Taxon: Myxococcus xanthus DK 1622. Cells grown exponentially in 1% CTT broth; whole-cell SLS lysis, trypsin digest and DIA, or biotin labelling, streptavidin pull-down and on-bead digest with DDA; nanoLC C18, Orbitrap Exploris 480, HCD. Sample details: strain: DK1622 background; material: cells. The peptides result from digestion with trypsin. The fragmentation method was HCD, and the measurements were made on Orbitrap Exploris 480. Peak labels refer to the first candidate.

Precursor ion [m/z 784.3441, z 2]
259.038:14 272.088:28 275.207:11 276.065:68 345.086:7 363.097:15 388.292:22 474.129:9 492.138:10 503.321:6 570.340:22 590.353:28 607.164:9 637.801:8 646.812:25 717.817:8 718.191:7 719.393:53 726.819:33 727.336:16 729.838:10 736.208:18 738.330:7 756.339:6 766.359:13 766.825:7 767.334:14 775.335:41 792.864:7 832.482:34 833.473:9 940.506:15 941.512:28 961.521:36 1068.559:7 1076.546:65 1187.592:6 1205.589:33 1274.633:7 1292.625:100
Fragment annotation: 275.207 y2, 388.292 y3, 503.321 y4, 590.353 y5, 719.393 y6, 832.482 y7, 961.521 y8, 1076.546 y9, 1205.589 y10, 1292.625 y11, 646.812 y11²⁺, 276.065 b2, 363.097 b3, 492.138 b4, 607.164 b5, 736.208 b6, 717.817 y12-H2O²⁺, 345.086 b3-H2O, 474.129 b4-H2O, 718.191 b6-H2O, 775.335 precursor-H2O²⁺
Candidate: DC[Carbamidomethyl]SEDEIESDLKK
Assignment confidence: 0.99
Molecular formula: C62H102N16O29S
Precursor mass error: +1.1 ppm
Intensity explained: 70%
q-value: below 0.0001
Protein: Transcriptional regulator, CarD family (MXAN_2627, Q1D927)
Residues: 147-159
Organism: Myxococcus xanthus
Stretches of unproven order: D1-C2